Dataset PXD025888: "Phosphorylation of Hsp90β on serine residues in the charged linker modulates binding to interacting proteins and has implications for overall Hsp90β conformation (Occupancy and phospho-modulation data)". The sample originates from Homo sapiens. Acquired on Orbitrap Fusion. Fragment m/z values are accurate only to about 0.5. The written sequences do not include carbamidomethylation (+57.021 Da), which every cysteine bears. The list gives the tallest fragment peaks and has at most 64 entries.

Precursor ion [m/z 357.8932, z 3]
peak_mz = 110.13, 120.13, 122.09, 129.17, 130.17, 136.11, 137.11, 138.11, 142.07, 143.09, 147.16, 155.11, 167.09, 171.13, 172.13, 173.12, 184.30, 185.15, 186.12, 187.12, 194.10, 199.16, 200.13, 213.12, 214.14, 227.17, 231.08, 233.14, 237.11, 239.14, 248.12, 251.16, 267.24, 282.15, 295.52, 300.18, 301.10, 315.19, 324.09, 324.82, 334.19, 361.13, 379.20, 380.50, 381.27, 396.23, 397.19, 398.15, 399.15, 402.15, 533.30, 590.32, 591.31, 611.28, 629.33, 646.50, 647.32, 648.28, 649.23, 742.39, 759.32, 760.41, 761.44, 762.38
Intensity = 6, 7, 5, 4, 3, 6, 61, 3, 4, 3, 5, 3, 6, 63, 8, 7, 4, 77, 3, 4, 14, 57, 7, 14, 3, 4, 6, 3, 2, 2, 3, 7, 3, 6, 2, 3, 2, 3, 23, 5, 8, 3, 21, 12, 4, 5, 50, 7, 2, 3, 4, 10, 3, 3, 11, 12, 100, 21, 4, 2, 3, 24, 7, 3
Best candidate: VVLIGGK[+8.0142]PDR[+10.0083] - 0.99
PTMs: a heavy SILAC label on K7 and a heavy SILAC label on R10; Elemental formula: C35[13C]12H84N8[15N]6O13; From protein: Heterogeneous nuclear ribonucleoprotein K (HNRNPK, P61978); Organism: Homo sapiens; Measured neutral mass: 1070.658 Da
Peak assignments:
* 647.32 = y6
* 185.15 = y1
* 171.13 = a2
* 199.16 = b2
* 397.19 = y3
* 760.41 = y7
* 324.09 = y6++
* 648.28 = y6 iso1
* 379.20 = y3-H2O
* 213.12 = b4++
* 380.50 = y7++
* 629.33 = y6-H2O
* 590.32 = y5
* 761.44 = y7 iso1
* 398.15 = y3 iso1
* 167.09 = y1-H2O
* 282.15 = y2-H2O
* 533.30 = y4
* 591.31 = y5 iso1
* 300.18 = y2